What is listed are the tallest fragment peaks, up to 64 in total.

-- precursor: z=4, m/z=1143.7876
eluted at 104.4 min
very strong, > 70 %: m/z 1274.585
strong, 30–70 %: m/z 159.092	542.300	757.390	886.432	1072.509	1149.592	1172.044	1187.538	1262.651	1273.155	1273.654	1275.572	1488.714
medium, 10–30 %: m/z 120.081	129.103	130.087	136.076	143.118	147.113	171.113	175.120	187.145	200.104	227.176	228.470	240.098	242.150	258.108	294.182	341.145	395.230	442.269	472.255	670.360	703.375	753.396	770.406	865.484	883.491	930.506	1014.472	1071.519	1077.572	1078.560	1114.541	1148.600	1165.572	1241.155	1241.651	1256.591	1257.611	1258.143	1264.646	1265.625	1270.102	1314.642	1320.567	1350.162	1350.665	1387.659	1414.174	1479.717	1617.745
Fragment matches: {"y1": 147.113, "y2": 294.182, "y3": 395.230, "y4": 542.300, "y5": 670.360, "y6": 757.390, "y7": 886.432, "y8": 1072.509, "y9": 1187.538, "y10": 1274.585, "y11": 1387.659, "y12": 1488.714, "y13": 1617.745, "b2": 171.113, "b3": 242.150, "b12": 1262.651, "b14²⁺": 753.396, "b18²⁺": 1014.472, "b20²⁺": 1114.541, "b21²⁺": 1172.044, "b24²⁺": 1314.642, "b25²⁺": 1350.162, "b26²⁺": 1414.174, "y1-H2O": 129.103, "y1-NH3": 130.087, "b5-H2O": 472.255, "b23-H2O²⁺": 1270.102, "a2": 143.118, "int. AQ": 200.104, "int. QE-H2O": 240.098, "int. QE": 258.108, "int. KEAL": 442.269, "immonium F": 120.081, "immonium Y": 136.076, "immonium W": 159.092, "b25²⁺ M+1": 1350.665}
Call: GLATFCLDKEALKDEYDDLSDLTAAQQETLSDWESQFTFK
Reliability: very high
Elemental formula: C202H303N47O72S | Theoretical neutral mass: 4571.1214 Da | Explained intensity: 60% | Backbone bonds with an ion: 23 of 39 | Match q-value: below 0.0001 | Protein match: Membrane-associated progesterone receptor component 1 (PGRMC1, O00264) | Position in protein: 124-163 | Organism: Homo sapiens | Precursor neutral mass: 4571.121 Da | Order taken from the database: G1-L2, T4-L12, K13-D14, E15-D18, L19-S20, L22-A24

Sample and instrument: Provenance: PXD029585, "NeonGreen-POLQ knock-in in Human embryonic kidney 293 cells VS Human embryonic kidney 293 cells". Sampled organism(s): Homo sapiens. Nuclear extracts (5 mg) immunoprecipitated with mNeonGreen-Trap magnetic agarose beads, on-bead trypsin/LysC digestion, C18 StageTip desalting; label-free nanoLC-MS/MS on Orbitrap Exploris 480. Recorded for this sample: strain: HEK-293T; material: nuclear extract; extract: mNeonGreen-Trap immunoprecipitation. The protein sample was treated with trypsin for digestion. The measurements used Orbitrap Exploris 480 as the mass spectrometer and HCD for fragmentation.